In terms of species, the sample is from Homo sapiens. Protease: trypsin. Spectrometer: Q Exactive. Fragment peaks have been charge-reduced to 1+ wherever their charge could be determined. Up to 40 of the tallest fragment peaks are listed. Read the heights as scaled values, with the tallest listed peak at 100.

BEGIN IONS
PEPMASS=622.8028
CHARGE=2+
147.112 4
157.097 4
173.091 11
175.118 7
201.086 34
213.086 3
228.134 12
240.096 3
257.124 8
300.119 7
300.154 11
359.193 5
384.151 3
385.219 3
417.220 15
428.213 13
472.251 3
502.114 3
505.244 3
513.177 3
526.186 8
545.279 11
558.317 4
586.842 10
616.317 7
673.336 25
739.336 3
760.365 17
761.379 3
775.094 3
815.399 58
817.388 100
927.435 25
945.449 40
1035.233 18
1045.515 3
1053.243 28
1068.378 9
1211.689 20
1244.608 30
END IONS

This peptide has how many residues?
Peptide length = 14 residues.

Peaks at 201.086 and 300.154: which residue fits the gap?
For a gap of 99.068, the match is valine (V), with residue mass 99.068.

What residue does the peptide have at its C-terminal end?
R, that is, arginine.

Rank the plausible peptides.
AEVQGSGAQGGAGR
Confidence: 99%

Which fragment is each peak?
817.39 -> y10 | 945.45 -> y11 | 201.09 -> b2 | 673.34 -> y8 | 927.44 -> y11-H2O | 760.37 -> y9 | 417.22 -> y5 | 428.21 -> b4 | 228.13 -> internal VQ | 545.28 -> y6 | 173.09 -> a2 | 300.15 -> b3 | 257.12 -> internal GAQ | 175.12 -> y1 | 616.32 -> y7

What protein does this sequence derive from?
3'-5' exoribonuclease HELZ2 (HELZ2, Q9BYK8), residues 134 to 147.

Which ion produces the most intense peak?
m/z 817.388 = y10; the last 10 residues (GSGAQGGAGR), charge 1+.

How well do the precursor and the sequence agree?
Calculated m/z 622.8025 implies an error of +0.4 ppm.

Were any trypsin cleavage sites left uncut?
None.